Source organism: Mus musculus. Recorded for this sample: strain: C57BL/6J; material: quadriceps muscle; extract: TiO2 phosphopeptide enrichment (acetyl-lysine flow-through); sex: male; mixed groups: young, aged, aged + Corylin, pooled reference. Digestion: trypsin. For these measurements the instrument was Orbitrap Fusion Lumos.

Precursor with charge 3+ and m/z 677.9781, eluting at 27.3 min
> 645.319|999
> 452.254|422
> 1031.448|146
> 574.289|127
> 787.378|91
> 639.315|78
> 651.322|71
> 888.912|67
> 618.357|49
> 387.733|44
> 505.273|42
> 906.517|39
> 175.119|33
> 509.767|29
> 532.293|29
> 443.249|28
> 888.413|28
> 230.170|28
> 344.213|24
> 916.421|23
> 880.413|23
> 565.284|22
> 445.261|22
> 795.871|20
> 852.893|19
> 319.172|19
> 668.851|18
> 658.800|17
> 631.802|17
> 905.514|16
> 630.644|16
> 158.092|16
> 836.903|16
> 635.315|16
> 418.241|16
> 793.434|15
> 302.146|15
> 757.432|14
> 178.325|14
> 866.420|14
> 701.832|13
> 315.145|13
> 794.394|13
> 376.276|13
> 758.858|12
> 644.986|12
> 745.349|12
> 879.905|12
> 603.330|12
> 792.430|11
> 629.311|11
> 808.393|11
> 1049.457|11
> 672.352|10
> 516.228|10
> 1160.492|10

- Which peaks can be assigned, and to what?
  175.12	y_1
319.17	y_3
418.24	y_4
505.27	y_5
618.36	y_6
387.73	y_7++
452.25	y_8++
509.77	y_9++
574.29	y_10++
631.80	y_11++
344.21	b_1
445.26	b_2
532.29	b_3
603.33	b_4
158.09	y_1-NH3
302.15	y_3-NH3
757.43	y_7-NH3
443.25	y_8-H2O++
565.28	y_10-H2O++
701.83	y_13-H3PO4++
745.35	y_14-H3PO4++
795.87	y_15-H3PO4++
672.35	b_5-H3PO4
787.38	b_6-H3PO4
916.42	b_7-H3PO4
1031.45	b_8-H3PO4
1160.49	b_9-H3PO4
658.80	b_10-H3PO4++
758.86	b_12-H3PO4++
808.39	b_13-H3PO4++
836.90	b_14-H3PO4++
880.41	b_15-H3PO4++
645.32	parent-H3PO4+++
230.17	cleaved tag

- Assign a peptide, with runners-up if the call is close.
  (+229.16)-NTSAS(+79.97)DEDERLSVGSR, confident

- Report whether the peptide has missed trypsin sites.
  Missed cleavages: 1; C-terminal to R10.

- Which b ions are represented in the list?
  b1, b2, b3 and b4.

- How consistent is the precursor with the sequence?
  m/z calculated: 677.9776. Resulting error: +0.8 ppm.

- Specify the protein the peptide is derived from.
  Isoform 2 of Leucine-rich repeat flightless-interacting protein 1 (Lrrfip1, Q3UZ39-2), residues 86 to 101; number of other genes with the same peptide: 4.